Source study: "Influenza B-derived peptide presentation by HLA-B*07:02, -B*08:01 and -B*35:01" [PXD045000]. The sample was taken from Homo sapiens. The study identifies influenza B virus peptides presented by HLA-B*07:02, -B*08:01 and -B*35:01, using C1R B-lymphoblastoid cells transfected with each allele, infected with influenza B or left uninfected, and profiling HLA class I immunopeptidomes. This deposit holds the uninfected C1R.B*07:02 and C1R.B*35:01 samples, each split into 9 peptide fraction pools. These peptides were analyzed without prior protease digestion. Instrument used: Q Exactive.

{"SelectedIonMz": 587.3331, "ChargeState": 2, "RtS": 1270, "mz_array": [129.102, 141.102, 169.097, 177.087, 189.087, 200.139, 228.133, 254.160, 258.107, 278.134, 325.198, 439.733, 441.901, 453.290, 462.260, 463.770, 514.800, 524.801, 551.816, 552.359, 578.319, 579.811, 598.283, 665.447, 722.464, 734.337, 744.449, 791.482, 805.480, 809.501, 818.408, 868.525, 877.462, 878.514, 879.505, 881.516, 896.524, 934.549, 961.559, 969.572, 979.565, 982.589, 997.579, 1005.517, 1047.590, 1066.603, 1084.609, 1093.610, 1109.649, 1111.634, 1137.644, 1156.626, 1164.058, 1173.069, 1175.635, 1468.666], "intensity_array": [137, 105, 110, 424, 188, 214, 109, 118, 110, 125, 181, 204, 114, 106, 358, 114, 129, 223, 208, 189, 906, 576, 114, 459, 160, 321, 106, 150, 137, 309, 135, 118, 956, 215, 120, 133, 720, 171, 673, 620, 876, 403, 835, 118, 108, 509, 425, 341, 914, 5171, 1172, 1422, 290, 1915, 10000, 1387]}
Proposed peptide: APRKVLGSSTSA
Conf.: high, 99%
Molecular formula: C49H88N16O17; Error: +0.3 ppm; Share of listed intensity explained: 20%; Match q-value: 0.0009
Peaks accounted for: 141.10: a2; 169.10: b2; 177.09: y2; 278.13: y3; 325.20: b3; 453.29: b4; 551.82: y11++; 552.36: b5; 578.32: prec-H2O++; 665.45: b6; 722.46: b7; 791.48: b8-H2O; 809.50: b8; 878.51: b9-H2O; 879.51: b9-NH3; 896.52: b9; 979.57: b10-H2O; 997.58: b10; 1066.60: b11-H2O; 1084.61: b11